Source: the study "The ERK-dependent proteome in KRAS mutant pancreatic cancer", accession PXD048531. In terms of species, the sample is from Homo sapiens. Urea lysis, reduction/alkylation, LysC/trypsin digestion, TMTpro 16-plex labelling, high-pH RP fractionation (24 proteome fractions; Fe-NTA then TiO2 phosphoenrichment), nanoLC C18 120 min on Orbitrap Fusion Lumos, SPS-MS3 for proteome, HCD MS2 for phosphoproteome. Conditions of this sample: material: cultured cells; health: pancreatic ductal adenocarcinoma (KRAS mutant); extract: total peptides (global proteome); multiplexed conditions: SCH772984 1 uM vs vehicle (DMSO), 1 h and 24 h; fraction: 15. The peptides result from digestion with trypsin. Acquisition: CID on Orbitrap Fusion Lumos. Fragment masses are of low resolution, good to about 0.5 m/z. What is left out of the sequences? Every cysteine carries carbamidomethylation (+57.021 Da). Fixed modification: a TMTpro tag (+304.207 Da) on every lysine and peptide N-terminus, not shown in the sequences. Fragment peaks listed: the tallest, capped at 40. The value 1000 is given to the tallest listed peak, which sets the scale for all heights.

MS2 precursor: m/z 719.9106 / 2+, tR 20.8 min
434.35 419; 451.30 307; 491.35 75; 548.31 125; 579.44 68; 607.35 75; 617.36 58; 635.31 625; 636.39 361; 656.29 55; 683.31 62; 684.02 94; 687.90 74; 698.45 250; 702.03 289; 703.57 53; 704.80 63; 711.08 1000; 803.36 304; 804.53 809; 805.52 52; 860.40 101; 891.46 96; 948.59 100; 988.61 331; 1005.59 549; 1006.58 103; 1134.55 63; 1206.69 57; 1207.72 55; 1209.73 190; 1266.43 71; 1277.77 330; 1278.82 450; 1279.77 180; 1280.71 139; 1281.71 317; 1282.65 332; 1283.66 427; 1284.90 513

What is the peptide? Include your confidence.
EGGSPAGQK [99%]

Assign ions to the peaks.
711.08: precursor-H2O 2+; 804.53: y5; 635.31: b4; 1005.59: y8; 434.35: b1; 988.61: b8; 451.30: y1; 803.36: b6; 548.31: b3; 1006.58: y8 isotope; 860.40: b7; 948.59: y7; 891.46: y6; 607.35: a4; 491.35: b2; 579.44: y2; 617.36: b4-H2O; 805.52: y5 isotope

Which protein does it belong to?
Protein mono-ADP-ribosyltransferase PARP14 (PARP14, Q460N5), residues 783 to 791.

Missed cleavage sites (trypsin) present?
No missed cleavages.

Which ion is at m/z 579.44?
m/z 579.44 = y2; the last 2 residues (QK), charge 1+.